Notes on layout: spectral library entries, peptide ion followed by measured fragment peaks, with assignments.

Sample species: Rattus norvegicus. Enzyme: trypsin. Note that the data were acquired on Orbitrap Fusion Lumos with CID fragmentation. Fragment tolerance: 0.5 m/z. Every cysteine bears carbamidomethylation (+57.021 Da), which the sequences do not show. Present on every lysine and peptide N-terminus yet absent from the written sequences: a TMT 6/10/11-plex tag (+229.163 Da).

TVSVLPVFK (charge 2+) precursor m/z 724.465
```
376.3: 42.5 = y1
430.3: 29.5 = b2
517.3: 41.1 = b3
523.3: 43.3 = y2
598.3: 48.8 = b4-H2O
599.5: 21.1 = b4-H2O iso1
616.3: 100.0 = b4
617.3: 17.9 = b4 iso1
622.4: 20.0 = y3
636.8: 30.0
637.6: 61.9
638.5: 25.8
657.6: 17.7
663.9: 20.2
674.4: 24.7
676.9: 18.7
687.3: 21.3
690.8: 17.7
696.6: 24.5
698.4: 20.4
701.4: 24.0
702.4: 30.9
703.4: 26.9
708.5: 35.7
709.4: 18.2
710.3: 18.2
711.9: 39.3
712.7: 27.4
714.4: 25.7
715.4: 50.1 = parent-H2O++
717.8: 27.8
718.6: 22.1
719.4: 86.9 = y4
729.5: 22.2 = b5
733.6: 23.3
740.5: 24.7
760.6: 20.5
765.0: 35.5
776.7: 18.7
790.3: 18.9
793.3: 22.4
798.8: 19.5
805.9: 19.5
811.1: 32.8
816.6: 18.0
827.8: 17.6
832.5: 74.6 = y5
837.5: 18.6
842.4: 20.7
865.7: 19.2
871.6: 18.0
896.6: 19.1
897.5: 33.9
898.5: 26.5
899.3: 18.9
921.3: 19.0
925.5: 25.9 = b7
931.7: 21.1 = y6
1006.8: 81.7
1007.8: 49.0
1008.8: 19.8
1018.7: 40.6 = y7
1117.7: 25.3 = y8
1289.9: 32.6
```
Estimated confidence: confident

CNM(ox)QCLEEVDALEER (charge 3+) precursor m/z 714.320
```
304.2: 12.8 = y2
372.2: 4.6
390.2: 7.7 = b1
415.2: 8.6 = y3-H2O
424.7: 6.1
433.1: 48.7 = y3
434.0: 7.0 = y3 iso1
470.3: 22.4 = b5++
473.1: 4.6
481.3: 30.5
526.9: 23.9 = b6++
545.3: 5.2 = y9++
546.2: 26.7 = y4
547.3: 9.2 = y4 iso1
591.4: 38.3 = b7++
600.3: 7.8 = y5-NH3
601.3: 6.3
614.4: 6.0
615.4: 4.1
617.3: 22.2 = y5
618.2: 5.2 = y5 iso1
641.8: 3.9
647.4: 9.0
651.2: 4.0 = b3
655.7: 77.9 = b8++
656.3: 43.1
662.0: 4.5
666.3: 7.4
674.8: 8.1
682.5: 6.6
686.4: 5.7
691.5: 8.8
696.4: 14.5 = b9-H2O++
697.5: 6.5
702.7: 12.0
705.5: 100.0 = b9++
706.8: 3.9
732.3: 62.4 = y6
733.3: 22.4 = y6 iso1
763.0: 21.9 = b10++
779.3: 7.7 = b4
789.5: 5.0
798.6: 98.8 = b11++
831.4: 25.2 = y7
832.5: 10.6 = y7 iso1
848.3: 4.4
855.0: 87.6 = b12++
855.8: 10.8
883.1: 5.4
908.6: 6.5
919.6: 21.5 = b13++
939.4: 12.6 = b5
940.3: 8.0 = b5 iso1
960.5: 22.2 = y8
961.4: 8.7 = y8 iso1
984.1: 7.8 = b14++
1052.4: 20.1 = b6
1053.5: 8.9 = b6 iso1
1071.2: 9.4
1089.5: 16.1 = y9
1090.5: 6.2 = y9 iso1
1181.5: 8.3 = b7
1182.5: 4.1 = b7 iso1
1202.6: 4.3 = y10
```
Estimated confidence: confident

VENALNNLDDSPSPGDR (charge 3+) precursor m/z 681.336
```
317.2: 10.9
341.3: 13.5
376.3: 13.0
444.2: 40.8 = y4
475.3: 9.4
477.3: 11.6
492.8: 43.5
516.2: 13.4
520.0: 14.0
535.0: 12.4
549.3: 62.7 = b8++
562.1: 20.8
573.9: 16.0
582.3: 45.4
585.5: 13.2
586.4: 14.1
598.2: 13.0
608.9: 15.5
627.4: 13.0
628.3: 68.6 = y6
636.8: 27.5
641.3: 54.4
642.0: 56.5
643.2: 31.5
645.3: 11.9
650.1: 11.0
653.3: 26.0
660.3: 14.2
661.3: 11.8
663.3: 33.0
664.4: 45.3 = b10++
669.6: 86.1
670.4: 25.1
672.5: 48.2
675.2: 10.1
699.3: 19.1
700.3: 9.7
702.3: 11.6
707.9: 100.0 = b11++
715.3: 15.5 = y7
743.6: 15.4
750.2: 17.6
756.5: 21.6 = b5 or b12++
757.5: 11.9
760.3: 48.2
761.3: 9.4
767.9: 11.9
785.1: 13.9
799.7: 22.4
813.4: 9.6
820.9: 9.8
825.5: 12.0
830.4: 16.4 = y8
841.6: 10.1
869.4: 11.2
870.5: 12.5 = b6
877.7: 30.2
925.8: 14.4
927.4: 12.2
933.8: 19.7
934.5: 25.5 = b16++
942.2: 22.4
945.4: 33.4 = y9
984.5: 13.7 = b7
```
Estimated confidence: confident

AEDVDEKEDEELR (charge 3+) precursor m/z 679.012
```
230.2: 3.1
271.1: 2.3 = y2-NH3
288.2: 23.4 = y2
289.1: 3.9
376.2: 2.8
417.2: 4.9 = y3
430.3: 3.0 = b2
514.3: 3.1
528.4: 3.3
544.2: 2.7
545.2: 28.4 = b3
546.2: 31.0 = y4
547.2: 7.8 = y4 iso1
548.2: 2.6
564.4: 7.1
574.6: 10.5 = y7++
579.2: 13.0 = y12+++
602.6: 2.0
623.4: 6.5 = b7++
626.7: 3.5
629.1: 3.7
630.1: 12.6
638.8: 39.1 = y8++
639.4: 25.4
644.2: 5.2
647.6: 2.7
656.9: 2.3
658.2: 2.6
661.3: 13.1 = y5
662.3: 4.5 = y5 iso1
667.3: 7.5
668.2: 2.9
670.2: 10.2
673.1: 5.7
673.9: 2.2
688.1: 5.1
731.5: 3.4
732.6: 2.8
736.8: 5.3
745.6: 100.0 = b9++ or y10++
746.5: 27.3
759.4: 32.0 = b5
760.3: 12.0 = b5 iso1
796.0: 2.3
803.6: 4.4
810.1: 27.7 = b10++
843.5: 2.8
844.4: 2.6
860.6: 12.6
868.2: 2.5
874.7: 99.6 = b11++
888.3: 3.1 = b6
903.6: 8.4
917.0: 3.0
930.8: 12.9 = b12++
931.6: 14.7
939.3: 39.3
939.9: 19.6
940.6: 16.5
941.6: 6.0
945.5: 2.7
989.5: 2.3
1070.5: 3.6
1203.7: 2.2
```
Estimated confidence: confident

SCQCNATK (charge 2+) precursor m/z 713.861
```
230.2: 3.9
317.2: 2.6 = b1
376.2: 4.9 = y1
477.3: 5.4
561.2: 3.3
581.5: 7.2
600.0: 3.3
603.9: 2.3
605.2: 4.2 = b3
634.8: 2.3
640.8: 2.7
645.5: 3.3
647.8: 3.6
656.6: 5.1
657.2: 2.7
659.8: 5.8
662.3: 6.9 = y4
664.5: 2.4
665.5: 3.0
666.7: 3.4
668.1: 7.6
672.3: 2.9
673.8: 5.4
675.7: 2.4
677.5: 3.2
678.1: 4.8
680.5: 2.8
681.9: 24.6
682.9: 5.3
683.7: 2.5
686.8: 8.6
691.0: 6.3
692.3: 100.0
693.3: 11.7
694.9: 3.4
695.8: 30.1
699.0: 3.1
701.9: 8.0
704.7: 20.8 = parent-H2O++
705.4: 19.2
707.9: 4.5
731.7: 5.3
765.3: 2.4 = b4
789.8: 6.9
822.4: 7.4 = y5
879.4: 2.6 = b5
886.8: 4.4
919.0: 4.2
950.5: 9.5 = y6
959.4: 2.8
978.4: 5.1
983.2: 2.9
990.9: 4.3
991.7: 3.0
992.5: 3.8
1051.4: 5.6 = b7
1069.5: 3.4
1110.5: 5.0 = y7
1197.5: 6.5
1251.6: 4.3
1268.6: 26.1
1269.5: 13.2
1270.5: 3.4
1272.7: 3.2
```
Estimated confidence: confident